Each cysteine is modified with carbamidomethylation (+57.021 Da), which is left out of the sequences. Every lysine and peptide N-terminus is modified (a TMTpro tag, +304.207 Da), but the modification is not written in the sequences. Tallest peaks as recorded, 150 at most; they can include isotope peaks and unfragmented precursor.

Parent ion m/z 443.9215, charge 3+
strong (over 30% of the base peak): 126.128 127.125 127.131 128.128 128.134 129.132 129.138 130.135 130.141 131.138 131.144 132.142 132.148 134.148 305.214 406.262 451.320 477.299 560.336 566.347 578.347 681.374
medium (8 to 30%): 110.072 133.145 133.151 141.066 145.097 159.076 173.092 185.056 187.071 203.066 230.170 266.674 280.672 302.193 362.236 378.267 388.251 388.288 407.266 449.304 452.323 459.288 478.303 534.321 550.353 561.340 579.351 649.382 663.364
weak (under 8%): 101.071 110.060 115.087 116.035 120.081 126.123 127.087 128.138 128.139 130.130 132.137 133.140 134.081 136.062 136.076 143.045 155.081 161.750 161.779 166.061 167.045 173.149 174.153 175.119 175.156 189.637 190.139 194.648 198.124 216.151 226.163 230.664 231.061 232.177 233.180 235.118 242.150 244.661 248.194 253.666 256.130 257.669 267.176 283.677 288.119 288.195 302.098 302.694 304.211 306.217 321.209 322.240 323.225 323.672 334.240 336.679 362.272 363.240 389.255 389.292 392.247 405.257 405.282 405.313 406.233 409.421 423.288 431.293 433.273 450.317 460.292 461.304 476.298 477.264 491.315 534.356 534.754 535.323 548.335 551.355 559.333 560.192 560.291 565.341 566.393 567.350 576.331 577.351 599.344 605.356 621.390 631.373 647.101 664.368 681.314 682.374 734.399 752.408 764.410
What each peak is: 126.123 tag reporter; 126.128 tag reporter; 127.125 tag reporter; 127.131 tag reporter; 128.128 tag reporter; 128.134 tag reporter; 128.138 tag reporter; 128.139 tag reporter; 129.132 tag reporter; 129.138 tag reporter; 130.130 tag reporter; 130.135 tag reporter; 130.141 tag reporter; 131.138 tag reporter; 131.144 tag reporter; 132.137 tag reporter; 132.142 tag reporter; 132.148 tag reporter; 133.140 tag reporter; 133.145 tag reporter; 133.151 tag reporter; 134.148 tag reporter; 145.097 int. AT-CO; 155.081 int. AT-H2O; 159.076 int. AD-CO; 173.092 int. AT; 187.071 int. AD; 203.066 int. DD-CO; 226.163 y1++; 231.061 int. DD; 283.677 y2++; 288.119 int. TAD; 302.098 int. ADD; 305.214 whole tag; 306.217 whole tag 13C; 378.267 a1; 406.262 b1; 407.266 b1 13C; 449.304 a2; 451.320 y1; 452.323 y1 13C; 459.288 b2-H2O; 460.292 b2-H2O 13C; 477.299 b2; 478.303 b2 13C; 548.335 y2-H2O; 550.353 a3; 551.355 a3 13C; 560.336 b3-H2O; 561.340 b3-H2O 13C; 566.347 y2; 567.350 y2 13C; 578.347 b3; 579.351 b3 13C; 621.390 a4; 631.373 b4-H2O; 649.382 b4; 663.364 y3-H2O; 664.368 y3-H2O 13C; 681.374 y3; 682.374 y3 13C; 734.399 y4-H2O; 752.408 y4; 764.410 b5
Top candidate: TATADDK
Chance of being right: 99%
Modifications: only the fixed ones
Elemental formula: C44[13C]14H98N10[15N]4O20
Monoisotopic mass: 1328.7433 Da
Error: -0.5 ppm
Bonds covered: 6 of 6
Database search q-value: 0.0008
Residues the ladder does not order: none

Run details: Derived from Homo sapiens. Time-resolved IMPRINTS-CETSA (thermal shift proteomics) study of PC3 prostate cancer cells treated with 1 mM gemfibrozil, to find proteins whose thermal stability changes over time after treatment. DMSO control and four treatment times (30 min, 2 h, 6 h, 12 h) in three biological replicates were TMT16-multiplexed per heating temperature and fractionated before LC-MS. Sample details: strain: PC3; fraction: 5. Protease used: trypsin. Fragmentation: HCD; instrument: Q Exactive.